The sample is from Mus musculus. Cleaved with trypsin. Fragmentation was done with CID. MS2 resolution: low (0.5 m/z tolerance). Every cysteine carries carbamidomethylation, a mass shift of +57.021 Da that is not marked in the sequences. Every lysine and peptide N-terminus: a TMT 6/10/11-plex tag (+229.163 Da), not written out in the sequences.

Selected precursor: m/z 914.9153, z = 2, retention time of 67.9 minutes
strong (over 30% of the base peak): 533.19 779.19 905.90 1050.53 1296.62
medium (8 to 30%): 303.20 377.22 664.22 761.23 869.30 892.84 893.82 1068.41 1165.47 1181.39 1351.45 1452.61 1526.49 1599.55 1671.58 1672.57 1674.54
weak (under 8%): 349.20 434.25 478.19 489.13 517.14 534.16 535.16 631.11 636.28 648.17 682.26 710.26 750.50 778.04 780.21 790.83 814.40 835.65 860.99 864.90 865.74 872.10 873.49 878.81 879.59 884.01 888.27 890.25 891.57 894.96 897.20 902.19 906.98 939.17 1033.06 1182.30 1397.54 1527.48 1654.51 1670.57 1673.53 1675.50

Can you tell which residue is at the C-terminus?
R = arginine.

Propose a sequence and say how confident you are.
#1 FTGEDCELDTEAGR [high, 99%]

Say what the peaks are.
303.20 = y3, 349.20 = a1, 377.22 = b1, 478.19 = b2, 517.14 = b3-H2O, 533.19 = y5, 534.16 = y5 iso1, 631.11 = y6-NH3, 636.28 = a4, 648.17 = y6, 664.22 = b4, 761.23 = y7 or b5-H2O, 779.19 = b5, 780.21 = b5 iso1, 890.25 = y8, 905.90 = p-H2O^2, 939.17 = b6, 1050.53 = y9, 1068.41 = b7, 1165.47 = y10, 1181.39 = b8, 1182.30 = b8 iso1, 1296.62 = b9, 1351.45 = y12, 1397.54 = b10, 1452.61 = y13, 1526.49 = b11, 1527.48 = b11 iso1, 1654.51 = b13

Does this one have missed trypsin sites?
Count: 0.

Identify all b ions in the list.
b1, b2, b4, b5, b6, b7, b8, b9, b10, b11 and b13.